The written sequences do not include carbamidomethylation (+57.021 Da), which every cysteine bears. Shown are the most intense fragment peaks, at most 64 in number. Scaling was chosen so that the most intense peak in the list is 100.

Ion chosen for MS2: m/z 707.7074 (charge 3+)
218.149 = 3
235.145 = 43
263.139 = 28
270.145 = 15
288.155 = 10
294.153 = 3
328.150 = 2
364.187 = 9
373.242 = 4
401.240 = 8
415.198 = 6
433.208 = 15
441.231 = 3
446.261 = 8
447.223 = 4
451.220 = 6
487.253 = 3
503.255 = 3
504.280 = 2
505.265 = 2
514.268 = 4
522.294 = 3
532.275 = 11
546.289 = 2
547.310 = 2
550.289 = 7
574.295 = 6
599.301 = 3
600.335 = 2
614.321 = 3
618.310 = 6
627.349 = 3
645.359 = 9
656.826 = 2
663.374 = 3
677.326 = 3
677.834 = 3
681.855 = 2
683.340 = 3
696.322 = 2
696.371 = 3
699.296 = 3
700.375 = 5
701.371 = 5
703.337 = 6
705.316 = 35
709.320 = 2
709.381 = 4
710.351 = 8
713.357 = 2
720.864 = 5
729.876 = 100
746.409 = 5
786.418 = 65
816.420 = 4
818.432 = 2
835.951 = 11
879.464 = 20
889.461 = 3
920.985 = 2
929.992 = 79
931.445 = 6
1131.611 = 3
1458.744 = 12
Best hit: YVTSVLPTEGQSLKGDEVAK 99%
Theoretical neutral mass: 2120.1001 Da
Cleavages seen: 10 of 19
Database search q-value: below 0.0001
Peak assignments:
218.149 = 3 = y2
235.145 = 43 = a2
263.139 = 28 = b2
270.145 = 15 = int VTS-H2O
288.155 = 10 = int VTS
294.153 = 3 = ?
328.150 = 2 = int PTE
364.187 = 9 = b3
373.242 = 4 = ?
401.240 = 8 = int TSVL
415.198 = 6 = ?
433.208 = 15 = b4-H2O
441.231 = 3 = int LPTE
446.261 = 8 = y4
447.223 = 4 = ?
451.220 = 6 = b4
487.253 = 3 = ?
503.255 = 3 = ?
504.280 = 2 = ?
505.265 = 2 = ?
514.268 = 4 = ?
522.294 = 3 = a5
532.275 = 11 = b5-H2O
546.289 = 2 = ?
547.310 = 2 = ?
550.289 = 7 = b5
574.295 = 6 = ?
599.301 = 3 = ?
600.335 = 2 = ?
614.321 = 3 = ?
618.310 = 6 = y6
627.349 = 3 = ?
645.359 = 9 = b6-H2O
656.826 = 2 = ?
663.374 = 3 = b6
677.326 = 3 = ?
677.834 = 3 = ?
681.855 = 2 = ?
683.340 = 3 = ?
696.322 = 2 = ?
696.371 = 3 = ?
699.296 = 3 = ?
700.375 = 5 = ?
701.371 = 5 = ?
703.337 = 6 = ?
705.316 = 35 = ?
709.320 = 2 = ?
709.381 = 4 = ?
710.351 = 8 = ?
713.357 = 2 = ?
720.864 = 5 = y14-H2O(2+)
729.876 = 100 = y14(2+)
746.409 = 5 = y7
786.418 = 65 = y15(2+)
816.420 = 4 = ?
818.432 = 2 = ?
835.951 = 11 = y16(2+)
879.464 = 20 = y17(2+)
889.461 = 3 = ?
920.985 = 2 = y18-H2O(2+)
929.992 = 79 = y18(2+)
931.445 = 6 = ?
1131.611 = 3 = y11
1458.744 = 12 = y14

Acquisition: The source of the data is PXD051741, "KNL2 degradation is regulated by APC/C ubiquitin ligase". The sample was sourced from Arabidopsis thaliana. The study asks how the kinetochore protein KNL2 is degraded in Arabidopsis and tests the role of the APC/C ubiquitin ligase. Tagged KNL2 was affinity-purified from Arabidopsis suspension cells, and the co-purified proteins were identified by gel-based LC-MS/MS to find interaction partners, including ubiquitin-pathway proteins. The protein sample was treated with trypsin for digestion. Measured on maXis.